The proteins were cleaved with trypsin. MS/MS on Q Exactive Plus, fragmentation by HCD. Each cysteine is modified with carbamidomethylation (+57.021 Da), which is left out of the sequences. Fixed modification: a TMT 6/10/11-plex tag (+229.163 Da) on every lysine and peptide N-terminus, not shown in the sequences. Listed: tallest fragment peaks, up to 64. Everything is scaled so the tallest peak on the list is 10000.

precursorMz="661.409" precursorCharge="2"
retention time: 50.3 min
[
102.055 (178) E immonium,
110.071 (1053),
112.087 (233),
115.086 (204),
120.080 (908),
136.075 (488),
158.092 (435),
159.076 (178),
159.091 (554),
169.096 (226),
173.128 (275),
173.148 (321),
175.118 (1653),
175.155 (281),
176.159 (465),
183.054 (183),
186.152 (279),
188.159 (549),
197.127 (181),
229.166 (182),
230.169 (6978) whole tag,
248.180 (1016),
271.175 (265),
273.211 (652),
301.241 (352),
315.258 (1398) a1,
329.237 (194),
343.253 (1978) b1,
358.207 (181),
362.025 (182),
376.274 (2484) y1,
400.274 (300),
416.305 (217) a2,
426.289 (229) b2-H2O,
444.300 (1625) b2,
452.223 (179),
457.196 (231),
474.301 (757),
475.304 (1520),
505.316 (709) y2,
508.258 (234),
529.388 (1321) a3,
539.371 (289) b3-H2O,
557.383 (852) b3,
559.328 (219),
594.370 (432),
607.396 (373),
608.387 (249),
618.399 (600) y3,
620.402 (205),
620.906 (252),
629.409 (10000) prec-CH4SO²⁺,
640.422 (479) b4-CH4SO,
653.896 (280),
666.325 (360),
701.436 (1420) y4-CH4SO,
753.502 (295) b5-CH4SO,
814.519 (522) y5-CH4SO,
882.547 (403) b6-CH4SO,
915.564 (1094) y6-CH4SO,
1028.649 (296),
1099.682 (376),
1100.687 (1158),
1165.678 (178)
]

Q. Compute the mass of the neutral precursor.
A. Applying (m/z − 1.00728) × 2 yields 1320.803 Da.

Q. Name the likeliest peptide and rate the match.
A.
1) LTIM(ox)LEK | 0.99

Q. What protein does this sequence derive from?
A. 3'-5' exoribonuclease 1 (Eri1, Q7TMF2), residues 273 to 279.

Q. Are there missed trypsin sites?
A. Count: 0.

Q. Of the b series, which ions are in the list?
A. b1, b2 and b3.